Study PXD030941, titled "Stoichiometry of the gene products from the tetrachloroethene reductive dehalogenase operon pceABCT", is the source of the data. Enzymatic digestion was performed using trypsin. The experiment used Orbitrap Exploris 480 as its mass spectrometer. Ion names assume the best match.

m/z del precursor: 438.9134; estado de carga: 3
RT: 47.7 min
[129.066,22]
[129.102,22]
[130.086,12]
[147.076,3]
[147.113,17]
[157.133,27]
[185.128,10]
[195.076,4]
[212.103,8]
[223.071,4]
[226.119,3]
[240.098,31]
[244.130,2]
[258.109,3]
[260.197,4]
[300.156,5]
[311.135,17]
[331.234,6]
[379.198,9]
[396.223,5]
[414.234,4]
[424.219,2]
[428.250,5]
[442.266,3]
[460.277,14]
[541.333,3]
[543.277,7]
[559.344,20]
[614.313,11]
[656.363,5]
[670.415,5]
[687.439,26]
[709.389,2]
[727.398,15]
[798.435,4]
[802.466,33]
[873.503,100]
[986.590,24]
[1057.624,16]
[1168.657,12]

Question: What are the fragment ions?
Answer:
* 147.113 = y1
* 260.197 = y2
* 331.234 = y3
* 460.277 = y4
* 559.344 = y5
* 687.439 = y6
* 802.466 = y7
* 873.503 = y8
* 986.590 = y9
* 1057.624 = y10
* 258.109 = b2
* 129.102 = y1-H2O
* 130.086 = y1-NH3
* 442.266 = y4-H2O
* 541.333 = y5-H2O
* 670.415 = y6-NH3
* 428.250 = y8-H2O 2+
* 1168.657 = y11-NH3
* 240.098 = b2-H2O
* 311.135 = b3-H2O
* 424.219 = b4-H2O
* 157.133 = internal-AI-CO
* 185.128 = internal-AI
* 244.130 = internal-DK
* 300.156 = internal-IAD
* 414.234 = internal-ADKV

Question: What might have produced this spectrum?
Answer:
1) EQAIADKVEAIK (near certain)

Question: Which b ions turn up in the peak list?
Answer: b2.

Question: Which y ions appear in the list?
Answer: y1, y2, y3, y4, y5, y6, y7, y8, y9 and y10.